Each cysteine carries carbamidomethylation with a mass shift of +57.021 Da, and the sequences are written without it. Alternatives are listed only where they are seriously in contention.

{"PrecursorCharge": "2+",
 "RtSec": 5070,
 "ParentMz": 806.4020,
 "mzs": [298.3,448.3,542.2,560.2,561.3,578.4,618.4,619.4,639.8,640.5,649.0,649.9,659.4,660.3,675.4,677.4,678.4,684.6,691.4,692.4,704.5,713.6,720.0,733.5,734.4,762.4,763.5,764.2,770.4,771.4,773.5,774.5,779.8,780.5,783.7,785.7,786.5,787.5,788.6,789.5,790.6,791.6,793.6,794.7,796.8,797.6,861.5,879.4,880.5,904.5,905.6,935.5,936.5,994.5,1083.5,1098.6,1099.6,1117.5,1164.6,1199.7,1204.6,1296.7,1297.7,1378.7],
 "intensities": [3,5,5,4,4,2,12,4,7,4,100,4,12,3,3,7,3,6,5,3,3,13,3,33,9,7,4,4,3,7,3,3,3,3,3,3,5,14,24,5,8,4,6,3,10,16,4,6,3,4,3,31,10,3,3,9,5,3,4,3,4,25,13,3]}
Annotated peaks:
* 448.3 = y4
* 618.4 = y6 +GI
* 733.5 = y7 +N(deam)
* 935.5 = y9 +MA
* 1098.6 = y10 +Y
* 1199.7 = y11 +T
* 1296.7 = y12 +P
* 649.0 = y12++
* 713.6 = y13++ +E
* 677.4 = b6
* 879.4 = b8 +MA
* 994.5 = b9 +N(deam)
* 1164.6 = b11 +GI
* 1378.7 = b13 +TL
* 786.5 = y8-H2O
* 787.5 = y8-NH3
* 298.3 = b3-H2O
* 659.4 = b6-H2O
* 861.5 = b8-H2O
* 797.6 = parent-H2O++
* 619.4 = y6 isotope
* 678.4 = b6 isotope
* 734.4 = y7 isotope
* 880.5 = b8 isotope
* 936.5 = y9 isotope
* 1099.6 = y10 isotope
* 1297.7 = y12 isotope
Proposed peptides: {"VSEPTYMAN(deam)GITLSK": "98%"}
Monoisotopic mass: 1610.7862 Da; Precursor mass error: +2.0 ppm; Bonds covered: 9 of 14; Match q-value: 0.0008; Measured neutral mass: 1610.789 Da; Residues the ladder does not order: V1-S2, M7-A8, G10-I11, T12-L13, S14-K15

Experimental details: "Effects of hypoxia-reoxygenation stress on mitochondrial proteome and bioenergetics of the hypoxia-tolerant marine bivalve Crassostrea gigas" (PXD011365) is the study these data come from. The sample under study is from Magallana gigas. Protease for the digest: trypsin. Note that fragmentation was by CID. MS2 resolution: low (0.5 m/z tolerance).